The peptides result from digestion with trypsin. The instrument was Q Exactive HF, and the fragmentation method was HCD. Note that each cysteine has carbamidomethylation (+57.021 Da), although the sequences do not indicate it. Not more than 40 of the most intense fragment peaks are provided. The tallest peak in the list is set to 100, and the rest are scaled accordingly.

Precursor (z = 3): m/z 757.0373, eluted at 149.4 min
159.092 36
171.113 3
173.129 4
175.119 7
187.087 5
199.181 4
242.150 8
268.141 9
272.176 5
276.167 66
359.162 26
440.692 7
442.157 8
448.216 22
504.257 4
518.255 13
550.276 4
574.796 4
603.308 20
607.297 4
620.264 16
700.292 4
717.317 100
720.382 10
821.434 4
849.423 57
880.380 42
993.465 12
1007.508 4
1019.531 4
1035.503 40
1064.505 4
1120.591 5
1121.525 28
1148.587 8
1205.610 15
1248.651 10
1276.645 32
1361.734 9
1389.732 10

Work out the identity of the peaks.
175.119 -> y1+ +R | 276.167 -> y2+ +T | 448.216 -> y4+ +GD | 620.264 -> y6+ +GD | 717.317 -> y7+ +P | 359.162 -> y7++ | 880.380 -> y8+ +Y | 440.692 -> y8++ | 993.465 -> y9+ +I | 1064.505 -> y10+ +A | 1121.525 -> y11+ +G | 268.141 -> b2+ +(pyro)-QR | 550.276 -> b5+ +PGQ | 607.297 -> b6+ +G | 720.382 -> b7+ +L | 849.423 -> b8+ +E | 1035.503 -> b9+ +W | 518.255 -> b9++ | 1148.587 -> b10+ +I | 574.796 -> b10++ | 1205.610 -> b11+ +G | 603.308 -> b11++ | 1276.645 -> b12+ +A | 1389.732 -> b13+ +I | 700.292 -> y7-NH3+ | 821.434 -> a8+ | 1007.508 -> a9+ | 1120.591 -> a10+ | 1248.651 -> a12+ | 1361.734 -> a13+ | 171.113 -> int(GL) | 242.150 -> int(IGA) | 442.157 -> int(PGDGD) | 159.092 -> imm. W

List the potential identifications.
(pyro)-QRPGQGLEWIGAIYPGDGDTR
P(correct): 0.99

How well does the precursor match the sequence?
A theoretical m/z of 757.0381 puts the error at -1.0 ppm.

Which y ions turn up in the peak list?
y1, y2, y4, y6, y7, y8, y9, y10 and y11.

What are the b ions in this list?
b2, b5, b6, b7, b8, b9, b10, b11, b12 and b13.